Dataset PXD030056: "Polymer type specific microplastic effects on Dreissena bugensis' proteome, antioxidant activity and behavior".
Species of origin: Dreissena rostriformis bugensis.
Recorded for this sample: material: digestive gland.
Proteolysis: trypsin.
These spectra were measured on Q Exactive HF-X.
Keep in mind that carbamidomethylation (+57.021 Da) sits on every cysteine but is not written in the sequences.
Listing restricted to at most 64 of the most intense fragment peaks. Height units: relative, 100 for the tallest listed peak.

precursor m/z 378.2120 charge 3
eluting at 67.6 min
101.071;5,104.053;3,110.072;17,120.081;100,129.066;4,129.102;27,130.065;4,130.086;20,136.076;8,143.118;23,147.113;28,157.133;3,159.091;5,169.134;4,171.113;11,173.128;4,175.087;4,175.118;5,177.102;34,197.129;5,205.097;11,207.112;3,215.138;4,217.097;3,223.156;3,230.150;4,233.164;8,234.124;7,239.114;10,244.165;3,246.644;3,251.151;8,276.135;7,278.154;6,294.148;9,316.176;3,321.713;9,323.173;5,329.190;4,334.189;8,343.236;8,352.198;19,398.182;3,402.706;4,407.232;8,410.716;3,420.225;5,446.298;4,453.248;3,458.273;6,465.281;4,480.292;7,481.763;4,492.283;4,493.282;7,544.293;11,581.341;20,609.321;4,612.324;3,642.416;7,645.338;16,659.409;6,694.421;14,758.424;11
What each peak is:
- y1 +K, 147.11
- y2 +M(ox), 294.15
- y3 +L, 407.23
- y4 +H, 544.29
- y5 +T, 645.34
- y5++, 323.17
- y6 +L, 758.42
- y7++ +F, 453.25
- y8++ +G, 481.76
- b2 +VA, 171.11
- y1-H2O, 129.10
- y1-NH3, 130.09
- y2-CH4SO, 230.15
- y2-H2O, 276.14
- y3-CH4SO, 343.24
- y4-CH4SO, 480.29
- y5-CH4SO, 581.34
- y6-CH4SO, 694.42
- a2, 143.12
- AG-CO internal, 101.07
- AG internal, 129.07
- GF-CO internal, 177.10
- LT-H2O internal, 197.13
- GF internal, 205.10
- LT internal, 215.14
- HL-CO internal, 223.16
- TH internal, 239.11
- HL internal, 251.15
- LTH-H2O internal, 334.19
- LTH internal, 352.20
- HLM(ox) internal, 398.18
- LTHL internal, 465.28
- Imm-M, 104.05
- Imm-H, 110.07
- Imm-F, 120.08
Candidates, best first: {"VAGFLTHLM(ox)K": "99%"}
Mods: oxidation on M9; Chemical formula: C52H85N13O13S; Precursor error: +2.7 ppm; Bond coverage: 8 of 9; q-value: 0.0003; Source protein: Small ribosomal subunit protein eS17 (DPMN_113043, A0A9D4QQB1); Observed mass: 1131.614 Da